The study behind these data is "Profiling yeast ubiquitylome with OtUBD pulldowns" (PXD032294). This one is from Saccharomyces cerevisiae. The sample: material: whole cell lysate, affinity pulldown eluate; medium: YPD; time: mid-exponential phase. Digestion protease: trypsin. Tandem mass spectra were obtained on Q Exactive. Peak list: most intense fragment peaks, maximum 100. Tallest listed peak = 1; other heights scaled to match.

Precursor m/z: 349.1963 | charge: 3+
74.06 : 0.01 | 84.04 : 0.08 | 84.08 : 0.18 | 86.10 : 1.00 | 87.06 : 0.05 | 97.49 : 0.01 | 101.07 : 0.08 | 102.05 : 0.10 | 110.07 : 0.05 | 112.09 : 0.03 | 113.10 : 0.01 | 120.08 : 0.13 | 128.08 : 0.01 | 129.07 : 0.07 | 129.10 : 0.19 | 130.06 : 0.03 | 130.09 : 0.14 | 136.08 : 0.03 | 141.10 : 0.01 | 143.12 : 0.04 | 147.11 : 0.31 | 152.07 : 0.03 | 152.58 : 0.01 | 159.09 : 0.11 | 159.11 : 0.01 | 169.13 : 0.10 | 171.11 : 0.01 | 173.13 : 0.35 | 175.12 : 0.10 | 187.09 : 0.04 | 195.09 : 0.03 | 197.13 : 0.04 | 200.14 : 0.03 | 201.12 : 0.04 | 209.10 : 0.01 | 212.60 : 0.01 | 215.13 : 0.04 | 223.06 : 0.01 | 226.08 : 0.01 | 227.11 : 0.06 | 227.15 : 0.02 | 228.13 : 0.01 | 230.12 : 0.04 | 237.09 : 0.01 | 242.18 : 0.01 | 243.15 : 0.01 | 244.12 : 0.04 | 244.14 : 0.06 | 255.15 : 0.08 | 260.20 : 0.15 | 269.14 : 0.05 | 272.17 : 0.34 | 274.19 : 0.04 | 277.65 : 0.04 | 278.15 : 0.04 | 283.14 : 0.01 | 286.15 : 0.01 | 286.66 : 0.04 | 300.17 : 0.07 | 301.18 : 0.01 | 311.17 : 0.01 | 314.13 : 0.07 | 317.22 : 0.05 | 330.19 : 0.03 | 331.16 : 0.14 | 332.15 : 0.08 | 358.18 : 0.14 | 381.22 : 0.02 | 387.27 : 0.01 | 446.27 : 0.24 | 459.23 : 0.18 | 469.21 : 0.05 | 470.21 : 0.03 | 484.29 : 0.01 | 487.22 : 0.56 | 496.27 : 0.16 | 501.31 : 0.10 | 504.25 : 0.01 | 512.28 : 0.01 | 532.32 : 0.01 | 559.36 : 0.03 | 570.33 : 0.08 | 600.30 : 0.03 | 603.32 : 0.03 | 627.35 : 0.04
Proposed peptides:
1. SRNEIWIK | 0.99
Formula: C47H76N14O13 | Monoisotopic mass: 1044.5716 Da | Precursor mass error: -4.4 ppm | Matched intensity: 62% | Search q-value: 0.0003 | Order taken from the database: S1-R2
Peak identities: y1 (147.11), y1^2+ (74.06), y2 (260.20), y3 (446.27), y4 (559.36), b2 (244.14), b3 (358.18), b4 (487.22), b4^2+ (244.12), b5 (600.30), y1-H2O (129.10), y1-NH3 (130.09), y2-H2O (242.18), y3-NH3^2+ (215.13), b2-NH3 (227.11), b4-H2O (469.21), a3 (330.19), a4 (459.23), IW-CO internal (272.17), IW internal (300.17), imm. E-H2O (84.04), imm. K-NH3 (84.08), imm. L/I (86.10), imm. N (87.06), imm. E (102.05), imm. R-NH3 (112.09), imm. W (159.09)